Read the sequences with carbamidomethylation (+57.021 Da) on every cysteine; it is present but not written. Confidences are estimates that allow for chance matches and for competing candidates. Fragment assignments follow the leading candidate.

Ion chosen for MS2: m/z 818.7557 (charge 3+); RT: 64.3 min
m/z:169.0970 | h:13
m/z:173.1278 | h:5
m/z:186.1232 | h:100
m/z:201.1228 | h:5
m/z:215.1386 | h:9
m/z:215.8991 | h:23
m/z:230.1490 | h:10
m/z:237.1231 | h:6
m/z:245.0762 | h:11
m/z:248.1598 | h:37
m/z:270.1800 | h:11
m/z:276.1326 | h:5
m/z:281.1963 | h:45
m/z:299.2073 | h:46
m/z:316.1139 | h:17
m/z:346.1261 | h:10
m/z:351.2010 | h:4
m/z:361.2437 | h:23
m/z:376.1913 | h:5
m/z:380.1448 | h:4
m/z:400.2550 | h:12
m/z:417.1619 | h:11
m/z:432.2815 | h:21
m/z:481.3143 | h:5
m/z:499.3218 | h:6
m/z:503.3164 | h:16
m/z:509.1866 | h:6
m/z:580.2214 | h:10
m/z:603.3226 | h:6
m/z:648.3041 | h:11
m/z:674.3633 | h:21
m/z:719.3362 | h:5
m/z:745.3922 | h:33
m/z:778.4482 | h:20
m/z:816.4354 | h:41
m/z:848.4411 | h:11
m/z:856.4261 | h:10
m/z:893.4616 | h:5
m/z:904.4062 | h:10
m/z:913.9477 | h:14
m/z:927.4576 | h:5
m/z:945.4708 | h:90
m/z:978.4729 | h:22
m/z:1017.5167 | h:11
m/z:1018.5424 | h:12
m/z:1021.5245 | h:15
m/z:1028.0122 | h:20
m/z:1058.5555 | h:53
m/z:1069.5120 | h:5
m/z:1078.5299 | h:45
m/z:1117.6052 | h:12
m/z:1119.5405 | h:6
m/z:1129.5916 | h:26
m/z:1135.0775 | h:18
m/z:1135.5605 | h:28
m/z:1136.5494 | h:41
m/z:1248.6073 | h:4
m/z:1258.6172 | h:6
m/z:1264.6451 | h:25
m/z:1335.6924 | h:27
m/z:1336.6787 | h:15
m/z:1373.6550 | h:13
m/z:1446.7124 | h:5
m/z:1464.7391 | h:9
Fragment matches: 248.1598 y2, 361.2437 y3, 432.2815 y4, 503.3164 y5, 778.4482 y7, 893.4616 y8, 1021.5245 y9, 1136.5494 y10, 1264.6451 y11, 1335.6924 y12, 856.4261 y15++, 913.9477 y16++, 978.4729 y17++, 1028.0122 y18++, 1078.5299 y19++, 1135.0775 y20++, 186.1232 b2, 299.2073 b3, 400.2550 b4, 499.3218 b5, 230.1490 y2-H2O, 1119.5405 y10-NH3, 1446.7124 y13-NH3, 1069.5120 y19-H2O++, 169.0970 b2-NH3, 281.1963 b3-H2O, 481.3143 b5-H2O, 173.1278 int(TV-CO), 201.1228 int(TV), 215.1386 int(IT), 245.0762 int(ED), 276.1326 int(FQ), 346.1261 int(EDT)
Leading candidate: GKITVEDTFQAKDQDFQAALTK
Estimated confidence: firm
Modifications: none
Formula: C108H172N28O37
Theoretical neutral mass: 2453.2438 Da
Error: +0.6 ppm
Intensity explained: 56%
Bond coverage: 16 of 21
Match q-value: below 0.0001
Species: Streptococcus mutans
Order taken from the database: G1-K2, T8-Q10, F16-Q17, T21-K22

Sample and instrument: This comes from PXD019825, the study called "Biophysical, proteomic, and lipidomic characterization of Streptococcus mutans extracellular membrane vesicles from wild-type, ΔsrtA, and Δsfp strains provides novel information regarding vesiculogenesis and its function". Sample from Streptococcus mutans serotype C. Conditions of this sample: material: cytoplasmic membrane; medium: Terleckyj defined medium; genotype: srtA deletion. The protease here was trypsin. For these measurements the instrument was Q Exactive HF.